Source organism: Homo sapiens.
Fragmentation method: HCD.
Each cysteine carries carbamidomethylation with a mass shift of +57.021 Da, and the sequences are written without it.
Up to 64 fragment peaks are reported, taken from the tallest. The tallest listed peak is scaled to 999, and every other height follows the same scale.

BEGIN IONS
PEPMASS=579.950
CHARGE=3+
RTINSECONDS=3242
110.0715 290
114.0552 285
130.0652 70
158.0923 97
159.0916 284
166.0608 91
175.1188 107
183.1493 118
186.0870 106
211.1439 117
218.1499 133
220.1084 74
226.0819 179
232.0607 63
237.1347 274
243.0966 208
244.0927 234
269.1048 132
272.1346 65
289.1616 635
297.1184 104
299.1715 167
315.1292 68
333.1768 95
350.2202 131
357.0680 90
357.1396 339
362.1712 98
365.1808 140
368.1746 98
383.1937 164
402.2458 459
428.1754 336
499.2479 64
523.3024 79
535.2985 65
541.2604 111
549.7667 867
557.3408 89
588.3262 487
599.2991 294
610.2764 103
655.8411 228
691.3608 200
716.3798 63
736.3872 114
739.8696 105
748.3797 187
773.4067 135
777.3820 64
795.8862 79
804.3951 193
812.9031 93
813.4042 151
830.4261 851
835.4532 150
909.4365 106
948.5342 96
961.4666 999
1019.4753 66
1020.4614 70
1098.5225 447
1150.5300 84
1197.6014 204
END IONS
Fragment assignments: 175.1188: y1+ +R, 289.1616: y3+ +GG, 402.2458: y4+ +L, 588.3262: y5+ +W, 716.3798: y6+ +Q, 773.4067: y7+ +G, 830.4261: y8+ +G, 961.4666: y9+ +M, 1098.5225: y10+ +H, 549.7667: y10++, 1197.6014: y11+ +V, 599.2991: y11++, 655.8411: y12++ +I, 691.3608: y13++ +A, 748.3797: y14++ +N, 812.9031: y15++ +E, 114.0552: b1+ +(ac)-A, 243.0966: b2+ +E, 357.1396: b3+ +N, 428.1754: b4+ +A, 541.2604: b5+ +I, 777.3820: b7+ +VH, 1150.5300: b11+, 158.0923: y1-NH3+, 272.1346: y3-NH3+, 813.4042: y8-NH3+, 739.8696: y14-NH3++, 804.3951: y15-NH3++, 186.0870: internal NA, 226.0819: internal EN-H2O, 237.1347: internal VH, 244.0927: internal EN, 269.1048: internal HM, 297.1184: internal ENA-H2O, 299.1715: internal NAI, 315.1292: internal ENA, 350.2202: internal IVH, 368.1746: internal VHM, 110.0715: Imm-H, 159.0916: Imm-W
Top hit: (ac)-AENAIVHMGGQWLGGR
Certainty: fairly high, 90%
Calculated mass: 1736.8417 Da
Matched intensity: 82%
Bonds covered: 14 of 15
Precursor neutral mass: 1736.828 Da
Order taken from the database: none